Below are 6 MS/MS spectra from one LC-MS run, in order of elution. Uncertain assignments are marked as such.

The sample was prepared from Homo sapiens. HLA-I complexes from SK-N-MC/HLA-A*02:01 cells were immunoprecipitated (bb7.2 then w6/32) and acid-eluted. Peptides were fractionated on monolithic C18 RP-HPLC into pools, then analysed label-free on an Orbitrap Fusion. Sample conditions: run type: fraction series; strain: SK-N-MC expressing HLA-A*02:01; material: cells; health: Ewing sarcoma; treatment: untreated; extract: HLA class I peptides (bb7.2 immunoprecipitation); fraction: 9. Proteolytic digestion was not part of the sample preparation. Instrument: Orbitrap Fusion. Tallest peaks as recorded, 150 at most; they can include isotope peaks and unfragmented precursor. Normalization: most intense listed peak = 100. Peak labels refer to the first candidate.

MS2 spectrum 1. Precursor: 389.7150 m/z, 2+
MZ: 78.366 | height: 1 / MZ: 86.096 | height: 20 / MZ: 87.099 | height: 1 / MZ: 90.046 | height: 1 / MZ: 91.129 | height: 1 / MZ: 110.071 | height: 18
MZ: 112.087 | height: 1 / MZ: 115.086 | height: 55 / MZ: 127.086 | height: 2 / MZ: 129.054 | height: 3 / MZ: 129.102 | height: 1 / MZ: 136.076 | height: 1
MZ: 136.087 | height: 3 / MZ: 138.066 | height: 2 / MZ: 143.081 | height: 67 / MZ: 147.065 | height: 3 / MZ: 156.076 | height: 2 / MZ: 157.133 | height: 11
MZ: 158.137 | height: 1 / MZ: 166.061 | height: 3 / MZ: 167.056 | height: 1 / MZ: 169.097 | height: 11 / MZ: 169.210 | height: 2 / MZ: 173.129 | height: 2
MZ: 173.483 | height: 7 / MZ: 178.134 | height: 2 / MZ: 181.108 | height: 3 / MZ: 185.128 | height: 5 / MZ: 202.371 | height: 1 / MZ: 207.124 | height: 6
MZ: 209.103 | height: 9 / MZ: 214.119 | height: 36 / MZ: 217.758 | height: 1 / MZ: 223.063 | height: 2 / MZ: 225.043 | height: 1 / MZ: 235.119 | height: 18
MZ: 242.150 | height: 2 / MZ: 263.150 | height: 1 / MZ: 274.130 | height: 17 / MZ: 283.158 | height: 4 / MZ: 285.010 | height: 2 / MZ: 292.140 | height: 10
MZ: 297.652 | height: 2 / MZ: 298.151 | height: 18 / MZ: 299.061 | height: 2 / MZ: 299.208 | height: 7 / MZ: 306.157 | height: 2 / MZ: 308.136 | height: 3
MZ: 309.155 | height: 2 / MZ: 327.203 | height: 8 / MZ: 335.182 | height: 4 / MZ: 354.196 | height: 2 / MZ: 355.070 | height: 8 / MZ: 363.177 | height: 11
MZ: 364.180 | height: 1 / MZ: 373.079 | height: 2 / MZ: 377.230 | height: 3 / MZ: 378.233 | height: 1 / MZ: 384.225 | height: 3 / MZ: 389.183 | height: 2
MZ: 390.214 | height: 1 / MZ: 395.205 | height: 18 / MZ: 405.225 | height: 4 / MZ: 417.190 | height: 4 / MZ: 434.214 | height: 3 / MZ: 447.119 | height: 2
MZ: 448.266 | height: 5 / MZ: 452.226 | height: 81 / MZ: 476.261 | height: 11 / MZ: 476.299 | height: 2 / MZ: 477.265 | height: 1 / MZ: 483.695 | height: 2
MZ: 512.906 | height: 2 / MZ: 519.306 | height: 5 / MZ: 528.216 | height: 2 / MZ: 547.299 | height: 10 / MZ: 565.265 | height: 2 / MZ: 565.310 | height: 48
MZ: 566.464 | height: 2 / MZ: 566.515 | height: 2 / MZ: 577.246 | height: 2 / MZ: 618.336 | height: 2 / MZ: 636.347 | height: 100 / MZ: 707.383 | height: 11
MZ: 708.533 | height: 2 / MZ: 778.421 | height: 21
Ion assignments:
298.15  y3 +HAA
395.21  y4 +P
452.23  y5 +G
565.31  y6 +L
283.16  y6^2
636.35  y7 +A
707.38  y8 +A
354.20  y8^2
143.08  b2 +AA
214.12  b3 +A
327.20  b4 +L
384.23  b5 +G
618.34  b7 +PH
115.09  a2
299.21  a4
778.42  prec
157.13  internal AL-28
181.11  internal HA-28
185.13  internal AL
207.12  internal PH-28
209.10  internal HA
235.12  internal PH
242.15  internal ALG
292.14  internal GPH
306.16  internal PHA
363.18  internal GPHA
405.23  internal LGPH
86.10  immonium L/I
110.07  immonium H
87.10  immonium L/I+i
158.14  internal AL-28+i
364.18  internal GPHA+i
Best match: AAALGPHAA
ID confidence: near certain, 98%
Molecular formula: C34H55N11O10
Mass error: +2.7 ppm
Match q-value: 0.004
Taxon: Homo sapiens
Order not fixed by the main ion series: none

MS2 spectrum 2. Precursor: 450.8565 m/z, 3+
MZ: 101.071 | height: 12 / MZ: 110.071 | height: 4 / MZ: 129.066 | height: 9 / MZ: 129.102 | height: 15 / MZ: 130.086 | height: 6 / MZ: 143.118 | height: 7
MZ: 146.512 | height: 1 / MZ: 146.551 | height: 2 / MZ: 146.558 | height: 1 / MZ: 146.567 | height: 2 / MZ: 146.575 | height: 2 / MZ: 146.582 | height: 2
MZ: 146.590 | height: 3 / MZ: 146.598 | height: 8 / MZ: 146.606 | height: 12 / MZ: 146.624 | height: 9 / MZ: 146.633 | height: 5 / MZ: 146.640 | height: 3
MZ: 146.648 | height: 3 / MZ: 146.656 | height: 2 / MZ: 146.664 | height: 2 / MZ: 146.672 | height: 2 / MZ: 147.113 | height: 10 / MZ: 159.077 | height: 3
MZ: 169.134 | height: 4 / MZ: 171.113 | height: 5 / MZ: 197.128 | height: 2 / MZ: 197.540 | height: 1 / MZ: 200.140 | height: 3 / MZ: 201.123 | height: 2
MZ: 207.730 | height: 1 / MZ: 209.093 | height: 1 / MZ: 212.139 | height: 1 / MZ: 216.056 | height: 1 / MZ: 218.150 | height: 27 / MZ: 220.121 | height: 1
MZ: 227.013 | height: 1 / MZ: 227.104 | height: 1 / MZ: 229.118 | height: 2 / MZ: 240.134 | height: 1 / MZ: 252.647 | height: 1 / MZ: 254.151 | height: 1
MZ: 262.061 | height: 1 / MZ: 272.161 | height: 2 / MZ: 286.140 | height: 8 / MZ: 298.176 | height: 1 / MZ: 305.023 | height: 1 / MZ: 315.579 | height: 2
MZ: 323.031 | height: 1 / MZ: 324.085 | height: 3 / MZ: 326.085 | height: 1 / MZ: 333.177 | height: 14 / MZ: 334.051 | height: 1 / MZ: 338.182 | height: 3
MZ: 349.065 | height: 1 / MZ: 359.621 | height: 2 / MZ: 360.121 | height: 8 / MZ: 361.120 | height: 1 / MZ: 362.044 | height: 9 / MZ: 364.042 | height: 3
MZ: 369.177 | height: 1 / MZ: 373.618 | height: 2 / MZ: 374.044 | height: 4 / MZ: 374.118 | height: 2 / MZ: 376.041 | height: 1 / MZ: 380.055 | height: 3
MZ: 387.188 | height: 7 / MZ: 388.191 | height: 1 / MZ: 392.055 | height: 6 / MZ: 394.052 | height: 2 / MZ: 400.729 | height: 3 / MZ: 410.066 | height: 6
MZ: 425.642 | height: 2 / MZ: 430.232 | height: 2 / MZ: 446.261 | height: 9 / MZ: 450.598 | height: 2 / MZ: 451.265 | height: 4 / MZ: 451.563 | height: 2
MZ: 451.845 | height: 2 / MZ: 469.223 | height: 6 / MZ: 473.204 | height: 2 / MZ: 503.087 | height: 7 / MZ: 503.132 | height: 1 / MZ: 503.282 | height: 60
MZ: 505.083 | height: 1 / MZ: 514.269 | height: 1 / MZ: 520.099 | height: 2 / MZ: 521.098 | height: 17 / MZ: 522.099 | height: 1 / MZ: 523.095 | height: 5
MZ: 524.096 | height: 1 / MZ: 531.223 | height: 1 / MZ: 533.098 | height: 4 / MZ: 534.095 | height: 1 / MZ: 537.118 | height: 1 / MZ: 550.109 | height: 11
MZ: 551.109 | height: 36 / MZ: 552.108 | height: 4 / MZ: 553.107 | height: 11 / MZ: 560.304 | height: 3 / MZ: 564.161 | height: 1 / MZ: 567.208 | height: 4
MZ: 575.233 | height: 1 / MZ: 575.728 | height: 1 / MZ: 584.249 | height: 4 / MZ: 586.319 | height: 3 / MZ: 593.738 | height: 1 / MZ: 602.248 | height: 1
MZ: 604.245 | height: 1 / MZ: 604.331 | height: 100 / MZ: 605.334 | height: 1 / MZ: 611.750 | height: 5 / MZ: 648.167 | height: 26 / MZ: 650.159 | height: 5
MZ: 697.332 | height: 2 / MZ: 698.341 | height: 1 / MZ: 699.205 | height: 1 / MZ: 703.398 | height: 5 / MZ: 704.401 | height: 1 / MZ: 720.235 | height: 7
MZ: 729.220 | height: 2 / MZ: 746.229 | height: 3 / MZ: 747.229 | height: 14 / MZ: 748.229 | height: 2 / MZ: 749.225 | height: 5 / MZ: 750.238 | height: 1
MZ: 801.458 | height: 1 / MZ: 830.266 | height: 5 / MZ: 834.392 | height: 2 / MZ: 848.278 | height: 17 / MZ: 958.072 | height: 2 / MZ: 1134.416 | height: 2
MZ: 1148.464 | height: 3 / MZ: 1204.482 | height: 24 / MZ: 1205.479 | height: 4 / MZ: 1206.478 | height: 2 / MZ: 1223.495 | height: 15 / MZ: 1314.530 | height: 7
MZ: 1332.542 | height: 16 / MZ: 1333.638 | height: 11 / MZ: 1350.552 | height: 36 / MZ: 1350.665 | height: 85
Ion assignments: no assignments
Best match: no peptide assigned

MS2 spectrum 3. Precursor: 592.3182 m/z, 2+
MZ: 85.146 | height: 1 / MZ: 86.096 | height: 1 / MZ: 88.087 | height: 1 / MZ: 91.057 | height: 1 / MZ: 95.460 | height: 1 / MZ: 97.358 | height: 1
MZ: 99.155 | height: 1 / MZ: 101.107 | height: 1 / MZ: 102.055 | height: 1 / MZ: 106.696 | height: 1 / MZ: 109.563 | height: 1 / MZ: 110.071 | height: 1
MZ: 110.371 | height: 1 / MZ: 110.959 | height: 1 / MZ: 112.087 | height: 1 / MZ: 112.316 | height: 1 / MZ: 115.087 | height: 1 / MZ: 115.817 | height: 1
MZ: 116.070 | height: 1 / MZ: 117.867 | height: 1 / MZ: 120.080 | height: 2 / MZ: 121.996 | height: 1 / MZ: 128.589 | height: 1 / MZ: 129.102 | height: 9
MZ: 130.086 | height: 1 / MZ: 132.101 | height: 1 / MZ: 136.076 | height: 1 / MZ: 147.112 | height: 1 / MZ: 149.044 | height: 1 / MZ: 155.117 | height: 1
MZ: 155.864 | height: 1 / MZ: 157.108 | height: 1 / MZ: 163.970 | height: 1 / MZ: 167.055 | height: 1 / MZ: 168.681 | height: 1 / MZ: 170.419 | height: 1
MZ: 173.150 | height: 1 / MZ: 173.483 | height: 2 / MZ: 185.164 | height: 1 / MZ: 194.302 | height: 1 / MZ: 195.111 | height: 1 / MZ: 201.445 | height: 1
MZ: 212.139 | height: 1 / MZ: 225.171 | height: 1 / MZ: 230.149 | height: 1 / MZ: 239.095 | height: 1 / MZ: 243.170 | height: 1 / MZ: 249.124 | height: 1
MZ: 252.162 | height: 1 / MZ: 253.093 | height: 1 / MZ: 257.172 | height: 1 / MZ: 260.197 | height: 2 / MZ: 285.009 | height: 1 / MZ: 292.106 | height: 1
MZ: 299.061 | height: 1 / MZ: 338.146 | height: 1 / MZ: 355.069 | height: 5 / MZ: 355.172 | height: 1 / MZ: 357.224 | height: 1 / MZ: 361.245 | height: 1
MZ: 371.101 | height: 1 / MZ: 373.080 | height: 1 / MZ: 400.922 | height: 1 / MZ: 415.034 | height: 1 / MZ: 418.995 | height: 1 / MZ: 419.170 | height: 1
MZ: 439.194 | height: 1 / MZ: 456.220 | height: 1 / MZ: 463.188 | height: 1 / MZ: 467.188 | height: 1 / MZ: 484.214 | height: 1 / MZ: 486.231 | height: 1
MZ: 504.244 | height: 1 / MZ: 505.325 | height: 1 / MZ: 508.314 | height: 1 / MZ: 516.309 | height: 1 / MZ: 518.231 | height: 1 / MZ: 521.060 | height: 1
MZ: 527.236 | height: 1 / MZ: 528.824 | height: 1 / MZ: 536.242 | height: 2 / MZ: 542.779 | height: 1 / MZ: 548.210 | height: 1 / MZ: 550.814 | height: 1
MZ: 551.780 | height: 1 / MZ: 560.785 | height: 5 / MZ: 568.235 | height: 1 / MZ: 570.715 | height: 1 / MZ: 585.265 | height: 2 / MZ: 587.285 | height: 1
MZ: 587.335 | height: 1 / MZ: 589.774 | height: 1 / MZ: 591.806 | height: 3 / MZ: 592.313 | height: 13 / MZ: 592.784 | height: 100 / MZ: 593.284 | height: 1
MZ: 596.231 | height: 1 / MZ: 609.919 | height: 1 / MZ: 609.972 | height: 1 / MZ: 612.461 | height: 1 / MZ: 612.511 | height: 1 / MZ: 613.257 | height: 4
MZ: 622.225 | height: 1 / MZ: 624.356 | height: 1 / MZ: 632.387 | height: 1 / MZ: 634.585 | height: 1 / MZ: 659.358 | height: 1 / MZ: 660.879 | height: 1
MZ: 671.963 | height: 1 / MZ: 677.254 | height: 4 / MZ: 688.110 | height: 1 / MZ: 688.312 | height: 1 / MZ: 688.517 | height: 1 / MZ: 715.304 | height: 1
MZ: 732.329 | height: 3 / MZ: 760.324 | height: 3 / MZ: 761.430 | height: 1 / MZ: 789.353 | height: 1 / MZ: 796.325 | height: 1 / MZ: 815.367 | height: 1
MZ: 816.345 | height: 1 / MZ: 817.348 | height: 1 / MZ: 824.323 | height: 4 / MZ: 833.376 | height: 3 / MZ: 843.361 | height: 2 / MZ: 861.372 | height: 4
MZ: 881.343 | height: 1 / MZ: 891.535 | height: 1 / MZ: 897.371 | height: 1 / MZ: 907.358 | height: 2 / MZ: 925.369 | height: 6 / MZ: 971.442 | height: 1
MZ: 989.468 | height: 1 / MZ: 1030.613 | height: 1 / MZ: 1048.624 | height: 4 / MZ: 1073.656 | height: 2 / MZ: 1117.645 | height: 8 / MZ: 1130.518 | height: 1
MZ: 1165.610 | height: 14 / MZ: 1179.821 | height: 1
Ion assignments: no assignments
Best match: no reliable match
Seems to contain ions of: RM[Oxidation]DEEFTKI/2 at m/z 592.79, with y1 132.10, y2 260.20, y3 361.25, b3 419.17, y4 508.31, b4 548.21, b5 677.25, b6 824.32, b7 925.37

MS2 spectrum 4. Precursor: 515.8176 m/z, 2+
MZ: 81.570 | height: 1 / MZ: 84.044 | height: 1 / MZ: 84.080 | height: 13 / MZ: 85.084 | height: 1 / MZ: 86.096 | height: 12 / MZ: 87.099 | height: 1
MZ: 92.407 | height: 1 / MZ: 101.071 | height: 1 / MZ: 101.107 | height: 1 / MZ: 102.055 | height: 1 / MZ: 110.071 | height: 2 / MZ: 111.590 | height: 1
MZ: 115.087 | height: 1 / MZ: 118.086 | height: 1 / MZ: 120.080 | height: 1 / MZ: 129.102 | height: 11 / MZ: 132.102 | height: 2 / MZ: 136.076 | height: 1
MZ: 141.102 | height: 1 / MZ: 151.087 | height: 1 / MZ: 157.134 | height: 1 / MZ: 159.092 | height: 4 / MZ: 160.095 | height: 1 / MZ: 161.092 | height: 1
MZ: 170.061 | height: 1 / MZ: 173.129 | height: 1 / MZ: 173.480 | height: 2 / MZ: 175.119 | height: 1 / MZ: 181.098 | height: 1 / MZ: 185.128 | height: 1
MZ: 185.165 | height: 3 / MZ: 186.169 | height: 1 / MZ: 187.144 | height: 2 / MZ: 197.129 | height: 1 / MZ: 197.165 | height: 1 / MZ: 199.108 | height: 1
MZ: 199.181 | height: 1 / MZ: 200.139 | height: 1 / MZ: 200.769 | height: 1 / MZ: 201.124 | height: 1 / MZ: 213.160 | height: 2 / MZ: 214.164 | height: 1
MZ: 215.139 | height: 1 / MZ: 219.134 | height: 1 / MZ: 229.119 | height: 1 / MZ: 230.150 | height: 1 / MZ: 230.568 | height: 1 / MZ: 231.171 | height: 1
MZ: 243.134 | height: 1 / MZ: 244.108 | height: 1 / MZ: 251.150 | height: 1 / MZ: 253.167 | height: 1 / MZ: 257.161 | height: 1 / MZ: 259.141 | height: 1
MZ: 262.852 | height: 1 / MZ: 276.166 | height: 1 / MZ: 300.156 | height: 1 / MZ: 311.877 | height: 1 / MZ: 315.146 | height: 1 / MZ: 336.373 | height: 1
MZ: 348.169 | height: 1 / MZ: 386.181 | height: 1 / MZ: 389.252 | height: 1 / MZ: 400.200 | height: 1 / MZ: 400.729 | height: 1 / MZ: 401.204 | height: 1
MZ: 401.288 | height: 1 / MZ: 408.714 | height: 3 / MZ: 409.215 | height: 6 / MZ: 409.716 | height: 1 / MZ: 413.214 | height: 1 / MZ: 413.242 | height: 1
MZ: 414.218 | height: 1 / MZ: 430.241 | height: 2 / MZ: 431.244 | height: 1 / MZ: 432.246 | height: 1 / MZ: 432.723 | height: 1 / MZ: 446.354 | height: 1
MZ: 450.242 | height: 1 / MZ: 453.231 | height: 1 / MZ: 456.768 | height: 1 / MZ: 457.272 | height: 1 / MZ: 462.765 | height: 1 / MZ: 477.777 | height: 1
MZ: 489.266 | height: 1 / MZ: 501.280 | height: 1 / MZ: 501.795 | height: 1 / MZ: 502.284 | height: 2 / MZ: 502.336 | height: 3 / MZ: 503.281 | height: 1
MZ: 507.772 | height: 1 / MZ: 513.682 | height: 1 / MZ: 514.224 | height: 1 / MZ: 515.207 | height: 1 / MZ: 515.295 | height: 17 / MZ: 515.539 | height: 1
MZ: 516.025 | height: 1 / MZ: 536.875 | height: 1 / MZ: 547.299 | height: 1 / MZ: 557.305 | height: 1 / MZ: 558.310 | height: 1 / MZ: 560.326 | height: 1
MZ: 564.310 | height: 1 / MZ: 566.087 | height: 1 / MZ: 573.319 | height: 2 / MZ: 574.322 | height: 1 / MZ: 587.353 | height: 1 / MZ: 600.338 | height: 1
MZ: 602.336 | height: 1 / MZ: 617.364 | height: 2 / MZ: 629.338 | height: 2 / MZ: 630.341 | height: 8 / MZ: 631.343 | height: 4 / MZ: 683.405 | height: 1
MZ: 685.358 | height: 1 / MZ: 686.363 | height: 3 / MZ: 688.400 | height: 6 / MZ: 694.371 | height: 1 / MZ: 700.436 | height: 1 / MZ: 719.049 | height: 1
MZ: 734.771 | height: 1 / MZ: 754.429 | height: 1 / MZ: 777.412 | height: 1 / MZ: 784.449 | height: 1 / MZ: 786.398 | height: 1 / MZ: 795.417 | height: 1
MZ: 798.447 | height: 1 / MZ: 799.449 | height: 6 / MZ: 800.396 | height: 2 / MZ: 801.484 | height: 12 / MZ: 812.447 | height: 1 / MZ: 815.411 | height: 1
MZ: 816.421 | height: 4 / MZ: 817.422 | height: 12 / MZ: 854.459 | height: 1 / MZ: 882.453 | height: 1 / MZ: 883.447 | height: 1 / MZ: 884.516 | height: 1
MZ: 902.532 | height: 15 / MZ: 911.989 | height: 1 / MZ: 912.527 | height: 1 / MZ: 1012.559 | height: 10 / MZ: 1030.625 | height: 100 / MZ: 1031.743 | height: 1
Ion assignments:
276.17  y2 +RT
389.25  y3 +I
502.34  y4 +I
617.36  y5 +D
688.40  y6 +A
801.48  y7 +I
902.53  y8 +T
230.15  b2 +KT
102.06  y1-18
259.14  y2-17
600.34  y5-17
884.52  y8-18
101.11  a1
1030.63  prec
84.08  immonium K-17
86.10  immonium L/I
85.08  immonium K-17+i
87.10  immonium L/I+i
Best match: KTIADIIRT
ID confidence: near certain, 99%
Molecular formula: C45H83N13O14
Mass error: +2.3 ppm
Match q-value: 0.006
Taxon: Homo sapiens
Order not fixed by the main ion series: R8-T9

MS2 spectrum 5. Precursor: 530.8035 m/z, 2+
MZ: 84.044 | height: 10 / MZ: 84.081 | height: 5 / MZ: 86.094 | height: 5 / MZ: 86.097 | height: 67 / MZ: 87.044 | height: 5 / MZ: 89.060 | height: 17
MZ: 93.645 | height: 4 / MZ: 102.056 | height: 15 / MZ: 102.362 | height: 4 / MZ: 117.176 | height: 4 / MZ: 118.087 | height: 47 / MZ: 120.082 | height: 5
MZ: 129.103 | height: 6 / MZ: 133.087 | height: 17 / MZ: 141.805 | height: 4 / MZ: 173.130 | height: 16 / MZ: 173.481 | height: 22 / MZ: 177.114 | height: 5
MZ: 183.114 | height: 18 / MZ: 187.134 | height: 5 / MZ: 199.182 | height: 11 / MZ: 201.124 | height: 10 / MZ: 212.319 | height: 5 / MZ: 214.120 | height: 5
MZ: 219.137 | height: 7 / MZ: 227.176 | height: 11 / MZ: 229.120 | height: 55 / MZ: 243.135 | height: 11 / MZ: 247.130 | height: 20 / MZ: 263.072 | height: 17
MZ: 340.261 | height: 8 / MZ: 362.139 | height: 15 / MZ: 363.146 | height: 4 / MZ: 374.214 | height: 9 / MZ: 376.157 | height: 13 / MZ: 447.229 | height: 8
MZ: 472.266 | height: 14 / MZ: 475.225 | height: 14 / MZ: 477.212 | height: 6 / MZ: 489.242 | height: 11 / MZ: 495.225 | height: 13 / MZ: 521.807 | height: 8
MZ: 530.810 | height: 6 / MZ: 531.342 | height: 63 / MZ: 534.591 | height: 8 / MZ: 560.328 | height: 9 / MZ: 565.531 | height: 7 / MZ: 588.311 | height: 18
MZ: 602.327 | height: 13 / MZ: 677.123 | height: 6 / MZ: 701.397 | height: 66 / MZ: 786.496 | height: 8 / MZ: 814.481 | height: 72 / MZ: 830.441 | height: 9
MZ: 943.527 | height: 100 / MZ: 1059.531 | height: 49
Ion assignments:
118.09  y1 +V
247.13  y2 +E
227.18  b2 +IL
340.26  b3 +I
602.33  b5 +M[Oxidation]D
701.40  b6 +V
814.48  b7 +I
943.53  b8 +E
229.12  y2-18
199.18  a2
243.14  internal IE
263.07  internal M[Oxidation]D
362.14  internal M[Oxidation]DV
374.21  internal LIM[Oxidation]
376.16  internal IM[Oxidation]D
475.23  internal IM[Oxidation]DV
489.24  internal LIM[Oxidation]D
84.04  immonium E-18
86.10  immonium L/I
102.06  immonium E
363.15  internal M[Oxidation]DV+i
Best match: ILIM[Oxidation]DVIEV
ID confidence: very likely, 95%
Molecular formula: C48H85N9O15S
Mass error: +3.6 ppm
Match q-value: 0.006
Taxon: Homo sapiens
Order not fixed by the main ion series: M4-D5

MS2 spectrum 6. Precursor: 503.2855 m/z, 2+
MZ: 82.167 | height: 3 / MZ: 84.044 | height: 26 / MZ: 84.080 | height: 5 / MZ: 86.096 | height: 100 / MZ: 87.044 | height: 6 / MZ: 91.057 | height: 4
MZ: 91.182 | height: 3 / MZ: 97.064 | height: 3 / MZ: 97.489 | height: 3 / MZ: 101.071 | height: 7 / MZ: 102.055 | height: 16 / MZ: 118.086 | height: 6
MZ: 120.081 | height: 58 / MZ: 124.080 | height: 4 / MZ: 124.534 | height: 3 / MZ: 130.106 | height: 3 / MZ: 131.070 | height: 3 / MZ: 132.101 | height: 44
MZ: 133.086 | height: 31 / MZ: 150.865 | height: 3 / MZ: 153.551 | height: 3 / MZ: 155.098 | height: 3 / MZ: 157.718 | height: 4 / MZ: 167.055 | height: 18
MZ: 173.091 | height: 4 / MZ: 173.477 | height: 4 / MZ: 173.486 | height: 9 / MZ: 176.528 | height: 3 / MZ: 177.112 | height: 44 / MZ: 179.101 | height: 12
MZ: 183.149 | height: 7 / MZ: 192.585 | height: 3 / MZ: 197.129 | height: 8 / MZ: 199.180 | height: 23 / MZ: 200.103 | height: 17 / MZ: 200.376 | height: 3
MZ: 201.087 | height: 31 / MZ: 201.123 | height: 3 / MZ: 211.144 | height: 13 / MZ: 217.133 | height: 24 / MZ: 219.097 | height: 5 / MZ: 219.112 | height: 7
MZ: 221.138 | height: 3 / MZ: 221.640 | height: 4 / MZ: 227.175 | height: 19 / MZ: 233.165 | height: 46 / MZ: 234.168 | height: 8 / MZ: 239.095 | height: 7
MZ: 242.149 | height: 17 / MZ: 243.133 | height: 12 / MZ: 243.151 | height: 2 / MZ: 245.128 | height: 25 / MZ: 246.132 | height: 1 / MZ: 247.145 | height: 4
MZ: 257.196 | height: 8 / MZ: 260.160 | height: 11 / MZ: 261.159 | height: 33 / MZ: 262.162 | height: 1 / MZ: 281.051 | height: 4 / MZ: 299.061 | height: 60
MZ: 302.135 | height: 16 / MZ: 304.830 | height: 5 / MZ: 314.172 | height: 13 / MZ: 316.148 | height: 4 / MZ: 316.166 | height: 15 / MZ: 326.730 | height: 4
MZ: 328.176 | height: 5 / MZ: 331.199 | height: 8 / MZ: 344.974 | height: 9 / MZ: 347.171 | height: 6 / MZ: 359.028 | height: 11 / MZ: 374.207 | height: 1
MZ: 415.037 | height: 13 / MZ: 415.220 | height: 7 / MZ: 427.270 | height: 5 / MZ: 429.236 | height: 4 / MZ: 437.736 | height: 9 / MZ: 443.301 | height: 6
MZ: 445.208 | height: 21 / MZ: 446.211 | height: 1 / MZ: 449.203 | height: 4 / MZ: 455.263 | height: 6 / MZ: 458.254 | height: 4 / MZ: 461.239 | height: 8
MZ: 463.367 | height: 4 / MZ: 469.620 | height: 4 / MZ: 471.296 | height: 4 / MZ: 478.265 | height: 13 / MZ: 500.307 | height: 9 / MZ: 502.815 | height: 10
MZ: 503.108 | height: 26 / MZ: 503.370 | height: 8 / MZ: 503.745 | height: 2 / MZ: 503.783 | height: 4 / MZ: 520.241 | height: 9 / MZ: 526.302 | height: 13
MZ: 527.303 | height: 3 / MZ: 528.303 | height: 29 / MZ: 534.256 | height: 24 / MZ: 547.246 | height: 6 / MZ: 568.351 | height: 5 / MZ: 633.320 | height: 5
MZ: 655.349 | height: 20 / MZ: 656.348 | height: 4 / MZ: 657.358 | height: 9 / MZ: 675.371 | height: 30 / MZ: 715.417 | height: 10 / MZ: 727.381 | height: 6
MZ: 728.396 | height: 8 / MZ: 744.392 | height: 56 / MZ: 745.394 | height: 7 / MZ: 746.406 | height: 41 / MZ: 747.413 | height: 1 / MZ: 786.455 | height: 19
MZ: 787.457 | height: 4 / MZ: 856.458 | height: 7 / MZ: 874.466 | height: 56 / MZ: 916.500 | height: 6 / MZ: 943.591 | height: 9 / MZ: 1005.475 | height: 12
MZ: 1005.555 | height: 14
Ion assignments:
132.10  y1 +L
260.16  y2 +Q
331.20  y3 +A
478.27  y4 +F
227.18  b2 +LL
429.24  b4 +SD
528.30  b5 +V
675.37  b6 +F
746.41  b7 +A
874.47  b8 +Q
242.15  y2-18
243.13  y2-17
314.17  y3-17
461.24  y4-17
657.36  b6-18
728.40  b7-18
856.46  b8-18
199.18  a2
500.31  a5
1005.56  prec
302.14  internal SDV
316.15  internal LSD
347.17  internal FAQ
415.22  internal LSDV
449.20  internal SDVF
84.04  immonium Q-17
86.10  immonium L/I
101.07  immonium Q
120.08  immonium F
243.15  y2-18+i
747.41  b7+i
Best match: LLSDVFAQL
ID confidence: very likely, 95%
Molecular formula: C47H76N10O14
Mass error: +2.2 ppm
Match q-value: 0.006
Taxon: Homo sapiens
Order not fixed by the main ion series: S3-D4
Further peaks fit a co-eluting peptide: FIPLPFAEA/2 at m/z 502.78, with y2 219.10, b2 261.16, b4 471.30, y5 534.26, b5 568.35, b6 715.42, y7 744.39, b7 786.46